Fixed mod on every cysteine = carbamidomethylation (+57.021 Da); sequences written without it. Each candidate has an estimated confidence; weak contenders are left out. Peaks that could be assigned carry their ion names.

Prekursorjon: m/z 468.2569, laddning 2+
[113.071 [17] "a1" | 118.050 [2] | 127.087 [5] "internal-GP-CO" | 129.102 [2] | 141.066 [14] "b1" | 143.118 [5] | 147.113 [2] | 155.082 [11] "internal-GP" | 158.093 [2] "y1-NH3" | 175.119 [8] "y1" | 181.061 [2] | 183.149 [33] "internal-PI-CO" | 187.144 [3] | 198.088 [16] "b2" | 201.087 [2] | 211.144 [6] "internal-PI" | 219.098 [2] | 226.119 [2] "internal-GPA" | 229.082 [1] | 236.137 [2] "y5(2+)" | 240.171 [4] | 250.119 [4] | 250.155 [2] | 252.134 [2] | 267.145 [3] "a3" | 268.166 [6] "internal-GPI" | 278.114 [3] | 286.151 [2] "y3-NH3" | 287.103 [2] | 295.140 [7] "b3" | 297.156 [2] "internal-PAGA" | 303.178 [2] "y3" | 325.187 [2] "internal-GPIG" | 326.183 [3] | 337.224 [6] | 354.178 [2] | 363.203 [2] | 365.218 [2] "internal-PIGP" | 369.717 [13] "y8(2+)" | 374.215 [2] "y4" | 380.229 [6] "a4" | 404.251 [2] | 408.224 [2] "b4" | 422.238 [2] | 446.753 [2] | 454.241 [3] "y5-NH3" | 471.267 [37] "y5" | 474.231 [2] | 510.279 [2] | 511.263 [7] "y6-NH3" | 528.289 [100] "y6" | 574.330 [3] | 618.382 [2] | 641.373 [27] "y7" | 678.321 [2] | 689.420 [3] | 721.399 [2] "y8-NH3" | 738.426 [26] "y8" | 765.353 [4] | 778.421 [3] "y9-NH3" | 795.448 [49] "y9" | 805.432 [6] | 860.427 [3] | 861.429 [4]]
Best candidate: [+43.0058]-PGPIGPAGAR [99%]
Modifications: carbamylation on the N-terminus | Formula: C40H66N14O12 | Mass error: +0.8 ppm | Explained intensity: 83% | Cleavages seen: 8 of 9

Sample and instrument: Sample source (organism): Homo sapiens. Recorded for this sample: clinical group: histologically normal; time: fetal; material: placenta; extract: basic reversed-phase peptide fractionation; method: basic reversed-phase fractionation, LTQ Orbitrap Elite; fraction: 19. Digest: trypsin. Acquired with HCD fragmentation.